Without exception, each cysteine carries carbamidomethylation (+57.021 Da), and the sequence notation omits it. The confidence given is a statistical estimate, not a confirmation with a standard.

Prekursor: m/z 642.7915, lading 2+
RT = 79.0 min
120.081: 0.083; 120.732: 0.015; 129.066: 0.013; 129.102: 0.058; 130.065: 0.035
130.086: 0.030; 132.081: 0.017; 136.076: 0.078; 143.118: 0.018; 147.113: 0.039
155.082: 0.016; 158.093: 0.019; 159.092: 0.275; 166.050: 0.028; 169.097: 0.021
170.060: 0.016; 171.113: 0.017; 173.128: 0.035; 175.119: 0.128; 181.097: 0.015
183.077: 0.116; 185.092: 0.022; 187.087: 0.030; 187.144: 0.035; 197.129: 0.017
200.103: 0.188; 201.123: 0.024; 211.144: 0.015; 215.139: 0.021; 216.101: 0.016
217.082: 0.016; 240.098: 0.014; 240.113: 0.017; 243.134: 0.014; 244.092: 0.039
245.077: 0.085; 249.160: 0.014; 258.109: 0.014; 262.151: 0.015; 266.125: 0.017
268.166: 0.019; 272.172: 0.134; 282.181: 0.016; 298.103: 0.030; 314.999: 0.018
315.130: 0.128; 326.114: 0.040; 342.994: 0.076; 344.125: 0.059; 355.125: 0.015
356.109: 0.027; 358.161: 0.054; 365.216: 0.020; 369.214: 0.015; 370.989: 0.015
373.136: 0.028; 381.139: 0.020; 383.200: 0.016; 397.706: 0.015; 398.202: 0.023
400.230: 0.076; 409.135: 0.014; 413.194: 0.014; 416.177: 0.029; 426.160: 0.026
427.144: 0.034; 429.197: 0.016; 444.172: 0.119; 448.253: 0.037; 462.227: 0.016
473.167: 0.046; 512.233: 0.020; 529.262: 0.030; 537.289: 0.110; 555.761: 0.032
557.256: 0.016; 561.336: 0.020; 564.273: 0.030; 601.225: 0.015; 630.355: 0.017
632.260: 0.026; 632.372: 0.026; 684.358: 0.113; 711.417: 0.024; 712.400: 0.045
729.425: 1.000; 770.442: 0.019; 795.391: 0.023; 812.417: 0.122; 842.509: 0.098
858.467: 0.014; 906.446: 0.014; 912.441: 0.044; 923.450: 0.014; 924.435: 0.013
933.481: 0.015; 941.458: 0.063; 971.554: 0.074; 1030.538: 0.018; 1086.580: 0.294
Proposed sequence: [+42.0106]-DWEQFHQPR
Confidence: 0.85
Runners-up: none found
Modifications: acetylation on the N-terminus
Chemical formula: C58H77N17O17
Theoretical neutral mass: 1283.5683 Da
Precursor mass error: +0.1 ppm
Share of listed intensity explained: 28%
Cleavages seen: 8 of 8
Protein: dCTP pyrophosphatase 1 (DCTPP1, Q9H773)
Position in protein: 46-54
Neutral mass: 1283.568 Da
Residues whose order the peaks leave open: none
Peak assignments: 175.119 = y1, 272.172 = y2, 400.230 = y3, 537.289 = y4, 684.358 = y5, 812.417 = y6, 941.458 = y7, 564.273 = y8^2+, 344.125 = b2, 473.167 = b3, 601.225 = b4, 158.093 = y1-NH3, 383.200 = y3-NH3, 795.391 = y6-NH3, 398.202 = y6-NH3^2+, 923.450 = y7-H2O, 924.435 = y7-NH3, 462.227 = y7-H2O^2+, 555.761 = y8-NH3^2+, 326.114 = b2-H2O, 413.194 = internal QFH, 120.081 = Imm-F, 159.092 = Imm-W

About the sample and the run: The specimen is from Homo sapiens. Sample details: strain: MOLM-14; material: cells; genotype: NRAS G12C; extract: multiplexed kinase inhibitor bead enrichment. The protease here was trypsin. Instrument = Q Exactive HF; fragmentation = HCD.